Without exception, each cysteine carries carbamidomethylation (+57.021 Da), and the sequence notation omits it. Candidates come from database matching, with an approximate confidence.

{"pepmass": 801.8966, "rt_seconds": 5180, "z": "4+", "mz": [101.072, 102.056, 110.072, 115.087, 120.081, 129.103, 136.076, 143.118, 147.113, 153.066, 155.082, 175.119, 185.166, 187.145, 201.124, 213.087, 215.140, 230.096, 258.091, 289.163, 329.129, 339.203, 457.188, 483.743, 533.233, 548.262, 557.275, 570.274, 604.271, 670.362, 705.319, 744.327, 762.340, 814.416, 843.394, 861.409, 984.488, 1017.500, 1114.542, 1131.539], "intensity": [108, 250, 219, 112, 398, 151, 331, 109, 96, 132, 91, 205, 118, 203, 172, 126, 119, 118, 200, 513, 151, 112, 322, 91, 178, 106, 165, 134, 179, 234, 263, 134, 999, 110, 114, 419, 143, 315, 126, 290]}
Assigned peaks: Imm-Q = 101.072, Imm-E = 102.056, b_2 = 155.082, y_1 = 175.119, internal LS = 201.124, internal PC-CO = 230.096, internal PC = 258.091, y_2 = 289.163, internal PCA = 329.129, b_4 = 339.203, internal PCAQ = 457.188, y_4 = 533.233, b_6 = 557.275, internal PCAQL = 570.274, y_5 = 604.271, b_7 = 670.362, y_6 = 705.319, y_7-H2O = 744.327, y_7 = 762.340, b_9 = 814.416, y_8-H2O = 843.394, y_8 = 861.409, b_11-H2O = 984.488, y_10 = 1017.500, b_12 = 1131.539
Likeliest peptide: PGLAM(+15.99)ALSGSTEPCAQLSISSIGVVGTAEDNR 0.90
Mods: oxidation on M5
Formula: C132H222N38O50S2
Theoretical neutral mass: 3203.5438 Da
Share of listed intensity explained: 71%
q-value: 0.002
Observed mass: 3203.557 Da
Order not shown by the fragments: P1-G2, L3-A4, M5-A6, S8-G9, S10-E12, P13-I22, G23-V24, E29-D30

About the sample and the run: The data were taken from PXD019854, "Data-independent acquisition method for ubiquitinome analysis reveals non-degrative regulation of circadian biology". The origin of the sample is Homo sapiens. The study develops a data-independent acquisition workflow for antibody-enriched diGly (ubiquitin remnant) peptides and applies it to TNF signaling and the circadian ubiquitinome in human cell lines. Conditions of this sample: strain: U2OS; material: cells; treatment: MG132 (proteasome inhibitor); dose: 10 µM; time: 4 h; medium: DMEM with 10% fetal bovine serum; extract: diGly (K-ε-GG) antibody enrichment; fraction: pool P1. Digest: trypsin. Spectra were recorded on Q Exactive using HCD fragmentation.